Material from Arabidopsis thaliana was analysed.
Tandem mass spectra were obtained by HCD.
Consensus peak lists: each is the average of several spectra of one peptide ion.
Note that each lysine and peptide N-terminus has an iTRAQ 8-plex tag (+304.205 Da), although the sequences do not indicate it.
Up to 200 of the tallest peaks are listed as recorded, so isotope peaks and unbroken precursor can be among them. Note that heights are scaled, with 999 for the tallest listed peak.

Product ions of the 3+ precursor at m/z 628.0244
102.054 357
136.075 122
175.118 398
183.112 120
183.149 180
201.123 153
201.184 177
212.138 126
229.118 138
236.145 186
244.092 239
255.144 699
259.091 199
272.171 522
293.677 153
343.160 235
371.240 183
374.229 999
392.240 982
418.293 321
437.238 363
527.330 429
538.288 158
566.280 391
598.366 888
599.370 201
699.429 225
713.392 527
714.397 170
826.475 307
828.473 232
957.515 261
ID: SPPIEEVIDAGVVPR, probability 99%
Theoretical neutral mass: 1881.0514 Da
Peak labels: Imm-E 102.054, y1 175.118, int EV-28 201.123, int EV 229.118, int DAG 244.092, y2-17 255.144, int EE 259.091, y2 272.171, int DAGV 343.160, y3 371.240, b1 392.240, int PPIE 437.238, y5 527.330, int PPIEE 566.280, y6 598.366, y6 M+1 599.370, b4 699.429, y7 713.392, y7 M+1 714.397, y8 826.475, b5 828.473, b6 957.515